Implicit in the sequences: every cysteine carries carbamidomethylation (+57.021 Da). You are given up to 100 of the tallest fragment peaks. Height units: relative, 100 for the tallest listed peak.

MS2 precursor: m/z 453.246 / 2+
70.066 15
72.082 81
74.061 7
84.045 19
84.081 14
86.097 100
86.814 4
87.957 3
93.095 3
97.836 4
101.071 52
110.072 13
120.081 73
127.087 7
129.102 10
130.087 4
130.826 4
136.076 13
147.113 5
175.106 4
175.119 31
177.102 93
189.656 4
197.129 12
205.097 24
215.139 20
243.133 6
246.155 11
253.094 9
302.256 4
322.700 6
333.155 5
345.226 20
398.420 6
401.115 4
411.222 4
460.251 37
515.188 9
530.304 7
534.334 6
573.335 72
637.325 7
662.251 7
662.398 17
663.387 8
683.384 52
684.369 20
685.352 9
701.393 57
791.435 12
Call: GFQLDVAR
Probability: 99%
Alternatives: -
PTMs: none | Chemical formula: C40H64N12O12 | Calculated mass: 904.4767 Da | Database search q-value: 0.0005 | Protein: Serine--tRNA ligase (serS, Q9I0M6) | Residues: 22-29 | Organism: Pseudomonas aeruginosa | Observed mass: 904.477 Da | Stretches of unproven order: G1-F2
Peak identities: 72.082 Imm-V | 84.045 Imm-Q-17 | 86.097 Imm-L/I | 101.071 Imm-Q | 120.081 Imm-F | 175.119 y1 | 177.102 a2 | 205.097 b2 | 246.155 y2 | 333.155 b3 | 345.226 y3 | 460.251 y4 | 573.335 y5 | 683.384 y6-18 | 684.369 y6-17 | 701.393 y6

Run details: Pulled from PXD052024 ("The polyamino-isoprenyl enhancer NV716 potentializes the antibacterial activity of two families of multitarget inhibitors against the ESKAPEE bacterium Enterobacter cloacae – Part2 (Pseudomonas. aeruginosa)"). Sample species: Pseudomonas aeruginosa BWHPSA046. Recorded for this sample: strain: PAO1; material: total cell lysate; extract: streptavidin enrichment of desthiobiotin-clicked proteins. The peptides result from digestion with trypsin. MS/MS acquired on Q Exactive Plus. The peak lists were processed by MaxQuant, which moves fragments of known charge to their 1+ m/z.